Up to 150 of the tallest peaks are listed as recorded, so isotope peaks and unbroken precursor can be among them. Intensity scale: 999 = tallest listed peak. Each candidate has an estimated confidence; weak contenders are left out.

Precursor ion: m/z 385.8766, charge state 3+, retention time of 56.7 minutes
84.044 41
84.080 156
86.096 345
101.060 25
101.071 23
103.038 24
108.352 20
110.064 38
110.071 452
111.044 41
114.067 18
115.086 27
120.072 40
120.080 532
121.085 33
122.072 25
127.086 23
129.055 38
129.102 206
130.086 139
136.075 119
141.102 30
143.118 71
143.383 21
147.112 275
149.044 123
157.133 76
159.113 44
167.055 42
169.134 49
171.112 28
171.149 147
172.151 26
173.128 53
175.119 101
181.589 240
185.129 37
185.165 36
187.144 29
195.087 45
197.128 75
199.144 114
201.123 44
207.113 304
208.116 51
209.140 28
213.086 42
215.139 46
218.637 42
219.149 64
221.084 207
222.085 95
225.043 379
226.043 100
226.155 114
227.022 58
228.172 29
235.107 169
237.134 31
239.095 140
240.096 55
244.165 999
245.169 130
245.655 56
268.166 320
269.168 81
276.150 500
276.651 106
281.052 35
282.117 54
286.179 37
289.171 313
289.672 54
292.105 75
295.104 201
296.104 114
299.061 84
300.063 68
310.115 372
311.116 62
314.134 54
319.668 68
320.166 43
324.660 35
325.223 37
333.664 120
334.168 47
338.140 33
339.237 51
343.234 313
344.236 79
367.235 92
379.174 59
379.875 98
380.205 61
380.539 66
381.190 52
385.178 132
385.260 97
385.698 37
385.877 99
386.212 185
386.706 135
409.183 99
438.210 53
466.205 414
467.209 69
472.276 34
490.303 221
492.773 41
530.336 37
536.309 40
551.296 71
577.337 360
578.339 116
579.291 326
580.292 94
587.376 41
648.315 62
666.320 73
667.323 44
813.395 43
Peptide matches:
1. N(+0.98)GHVGISFVPK (confident, 98%)
Modifications: deamidation on N1
Calculated monoisotopic mass: 1154.6084 Da
Mass error: -0.4 ppm
Cleavages seen: 8 of 10
Order taken from the database: N1-H3
Peak annotations: 244.165 -> y(2) | 120.080 -> imm. F | 110.071 -> imm. H | 466.205 -> b(5) | 310.115 -> b(3) | 577.337 -> y(5) | 86.096 -> imm. L/I | 579.291 -> b(6) | 289.171 -> y(5) 2+ | 343.234 -> y(3) | 207.113 -> internal SF-CO | 147.112 -> y(1) | 490.303 -> y(4) | 129.102 -> y(1)-H2O | 235.107 -> internal SF | 84.080 -> imm. K-NH3 | 130.086 -> y(1)-NH3 | 245.169 -> y(2) isotope | 333.664 -> b(7) 2+ | 578.339 -> y(5) isotope | 226.155 -> y(2)-H2O | 409.183 -> b(4) | 385.877 -> precursor 3+ | 379.875 -> precursor-H2O 3+ | 580.292 -> b(6) isotope | 344.236 -> y(3) isotope | 292.105 -> b(3)-H2O | 197.128 -> internal VP | 666.320 -> b(7) | 551.296 -> a(6) | 143.118 -> internal GI-CO | 467.209 -> b(5) isotope | 380.539 -> precursor-NH3 3+ isotope | 648.315 -> b(7)-H2O | 311.116 -> b(3) isotope | 380.205 -> precursor-NH3 3+ | 245.655 -> y(4) 2+ | 289.672 -> y(5) 2+ isotope | 282.117 -> a(3) | 173.128 -> internal IS-CO | 438.210 -> a(5) | 381.190 -> a(4) | 208.116 -> internal SF-CO isotope | 169.134 -> internal VP-CO | 334.168 -> b(7) 2+ isotope | 195.087 -> internal GH | 667.323 -> b(7) isotope | 201.123 -> internal IS | 813.395 -> b(8) | 325.223 -> y(3)-H2O | 324.660 -> b(7)-H2O 2+ | 121.085 -> imm. F isotope | 237.134 -> internal HV | 209.140 -> internal HV-CO | 171.112 -> internal GI

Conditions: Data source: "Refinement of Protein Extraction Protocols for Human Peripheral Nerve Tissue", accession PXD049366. The sample was obtained from Homo sapiens. Conditions of this sample: material: sural nerve tissue, fresh frozen; extract: RIPA buffer, Bullet Blender. Digestion was done with trypsin. Acquisition: HCD on Orbitrap Eclipse.